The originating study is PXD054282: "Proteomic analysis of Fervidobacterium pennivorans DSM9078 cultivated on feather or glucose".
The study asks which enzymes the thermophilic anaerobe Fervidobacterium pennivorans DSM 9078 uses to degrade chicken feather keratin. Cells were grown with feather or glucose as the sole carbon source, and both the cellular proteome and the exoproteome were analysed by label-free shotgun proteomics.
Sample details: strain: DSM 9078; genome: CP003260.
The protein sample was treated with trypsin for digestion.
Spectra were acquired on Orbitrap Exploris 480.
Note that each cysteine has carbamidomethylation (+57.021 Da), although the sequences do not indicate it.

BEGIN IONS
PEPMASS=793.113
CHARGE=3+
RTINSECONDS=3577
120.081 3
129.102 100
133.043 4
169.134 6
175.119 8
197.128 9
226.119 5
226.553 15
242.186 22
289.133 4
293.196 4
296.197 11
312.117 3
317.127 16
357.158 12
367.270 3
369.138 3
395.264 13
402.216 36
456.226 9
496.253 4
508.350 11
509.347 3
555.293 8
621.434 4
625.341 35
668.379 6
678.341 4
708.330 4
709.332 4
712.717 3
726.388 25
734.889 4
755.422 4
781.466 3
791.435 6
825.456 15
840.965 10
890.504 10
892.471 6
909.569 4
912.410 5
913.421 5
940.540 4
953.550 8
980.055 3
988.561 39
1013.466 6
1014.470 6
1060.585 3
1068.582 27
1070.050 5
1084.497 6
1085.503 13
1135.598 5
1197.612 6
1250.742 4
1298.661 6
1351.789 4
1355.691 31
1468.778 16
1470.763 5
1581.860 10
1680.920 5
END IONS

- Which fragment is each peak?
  {"175.119": "y(1)+ +R", "625.341": "y(6)+", "726.388": "y(7)+ +T", "825.456": "y(8)+ +V", "953.550": "y(9)+ +K", "1068.582": "y(10)+ +D", "1197.612": "y(11)+ +E", "1298.661": "y(12)+ +T", "1355.691": "y(13)+ +G", "678.341": "y(13)++", "1468.778": "y(14)+ +I", "734.889": "y(14)++", "1581.860": "y(15)+ +L", "791.435": "y(15)++", "1680.920": "y(16)+ +V", "840.965": "y(16)++", "890.504": "y(17)++ +V", "988.561": "y(19)++ +PV", "712.717": "y(20)+++ +C", "755.422": "y(21)+++ +K", "242.186": "b(2)+ +IK", "402.216": "b(3)+ +C", "909.569": "b(8)+", "980.055": "y(19)-NH3++", "169.134": "PV-CO internal", "197.128": "PV internal", "226.119": "PQ internal", "289.133": "KC internal", "296.197": "PVV internal", "357.158": "CPV internal", "395.264": "PVVV internal", "456.226": "CPVV internal", "508.350": "PVVVL internal", "621.434": "PVVVLI internal", "133.043": "immonium C(cam)"}

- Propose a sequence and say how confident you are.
  IKCPVVVLIGTEDKVTPPQGAR, near certain, 99%